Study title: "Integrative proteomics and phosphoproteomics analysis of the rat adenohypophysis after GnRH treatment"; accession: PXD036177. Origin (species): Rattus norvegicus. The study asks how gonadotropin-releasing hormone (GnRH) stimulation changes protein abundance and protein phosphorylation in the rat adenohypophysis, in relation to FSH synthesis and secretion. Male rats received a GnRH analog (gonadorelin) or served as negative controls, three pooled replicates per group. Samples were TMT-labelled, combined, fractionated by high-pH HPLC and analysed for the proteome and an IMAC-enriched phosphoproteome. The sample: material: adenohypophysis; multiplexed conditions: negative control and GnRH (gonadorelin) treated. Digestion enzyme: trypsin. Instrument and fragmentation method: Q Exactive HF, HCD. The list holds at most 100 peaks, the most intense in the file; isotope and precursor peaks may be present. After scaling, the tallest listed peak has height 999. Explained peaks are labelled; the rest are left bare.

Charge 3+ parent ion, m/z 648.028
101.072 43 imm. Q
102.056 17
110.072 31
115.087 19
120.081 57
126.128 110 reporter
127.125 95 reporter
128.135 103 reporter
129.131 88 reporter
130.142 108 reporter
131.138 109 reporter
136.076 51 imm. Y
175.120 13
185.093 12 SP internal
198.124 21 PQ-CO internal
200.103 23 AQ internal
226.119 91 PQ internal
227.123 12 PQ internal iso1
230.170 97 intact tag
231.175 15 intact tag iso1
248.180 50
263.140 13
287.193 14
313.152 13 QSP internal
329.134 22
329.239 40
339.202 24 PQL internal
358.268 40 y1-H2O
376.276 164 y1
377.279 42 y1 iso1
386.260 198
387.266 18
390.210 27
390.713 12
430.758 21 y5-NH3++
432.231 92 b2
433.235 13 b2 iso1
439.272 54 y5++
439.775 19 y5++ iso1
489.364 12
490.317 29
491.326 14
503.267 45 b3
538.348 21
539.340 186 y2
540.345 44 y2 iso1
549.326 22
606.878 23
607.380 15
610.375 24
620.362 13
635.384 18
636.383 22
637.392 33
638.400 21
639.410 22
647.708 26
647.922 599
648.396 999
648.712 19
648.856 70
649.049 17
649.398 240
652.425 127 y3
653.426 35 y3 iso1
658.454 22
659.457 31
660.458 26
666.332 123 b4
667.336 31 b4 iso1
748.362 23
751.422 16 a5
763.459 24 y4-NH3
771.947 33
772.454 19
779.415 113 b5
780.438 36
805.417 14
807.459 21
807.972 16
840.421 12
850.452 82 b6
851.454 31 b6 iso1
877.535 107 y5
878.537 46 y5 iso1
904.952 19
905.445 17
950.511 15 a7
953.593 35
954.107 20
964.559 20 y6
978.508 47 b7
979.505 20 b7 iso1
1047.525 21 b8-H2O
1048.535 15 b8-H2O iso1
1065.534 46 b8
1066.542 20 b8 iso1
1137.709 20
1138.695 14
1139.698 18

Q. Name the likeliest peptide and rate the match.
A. [TMT6plex]-SN[Deamidated]AYLAQSPQLYK[TMT6plex] [confident]